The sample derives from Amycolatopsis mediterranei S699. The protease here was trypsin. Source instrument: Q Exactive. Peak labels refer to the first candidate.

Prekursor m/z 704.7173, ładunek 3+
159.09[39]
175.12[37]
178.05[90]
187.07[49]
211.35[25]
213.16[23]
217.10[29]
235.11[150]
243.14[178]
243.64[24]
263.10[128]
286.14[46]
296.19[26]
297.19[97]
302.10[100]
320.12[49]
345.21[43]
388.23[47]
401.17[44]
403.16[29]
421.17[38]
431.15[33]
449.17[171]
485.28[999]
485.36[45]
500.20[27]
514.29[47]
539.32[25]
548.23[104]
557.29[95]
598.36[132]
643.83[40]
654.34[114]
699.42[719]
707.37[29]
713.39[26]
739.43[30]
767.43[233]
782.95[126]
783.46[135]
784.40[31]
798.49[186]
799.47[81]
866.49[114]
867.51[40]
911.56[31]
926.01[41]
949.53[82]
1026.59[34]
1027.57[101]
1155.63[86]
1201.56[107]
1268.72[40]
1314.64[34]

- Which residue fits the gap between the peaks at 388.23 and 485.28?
  It works out to 97.05, which fits proline (P) (residue mass 97.05).

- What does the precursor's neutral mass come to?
  Evaluating 3 × (m/z − 1.00728) gives 2111.130 Da.

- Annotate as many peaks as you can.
  485.28 [y5]; 699.42 [y7]; 798.49 [y8]; 243.14 [y5 2+]; 449.17 [b4]; 235.11 [a2]; 783.46 [y15 2+ iso1]; 598.36 [y6]; 263.10 [b2]; 782.95 [y15 2+]; 1201.56 [b11]; 548.23 [b5]; 302.10 [DGE internal]; 297.19 [PAK internal]; 1155.63 [y11]; 320.12 [b3]; 187.07 [GE internal]; 388.23 [y4]; 286.14 [GEV internal]; 401.17 [DGEV internal]; 1268.72 [y12]; 421.17 [a4]; 175.12 [y1]; 1314.64 [b12]; 1026.59 [y10]; 431.15 [b4-H2O]; 911.56 [y9]; 707.37 [b13 2+]; 539.32 [PAKLE internal]; 213.16 [LV internal]

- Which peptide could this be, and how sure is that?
  1. FDGEVPAKLEDLVTLPGVGR, probability 0.99

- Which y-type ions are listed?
  y1, y4, y5, y6, y7, y8, y9, y10, y11, y12 and y15.

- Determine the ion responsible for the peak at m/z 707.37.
  m/z 707.37 corresponds to b13 2+, i.e. the first 13 residues (FDGEVPAKLEDLV), charge 2+.

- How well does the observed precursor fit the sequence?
  Error in ppm: +1.8 (calculated m/z 704.7160).

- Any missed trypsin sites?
  1, namely after K8.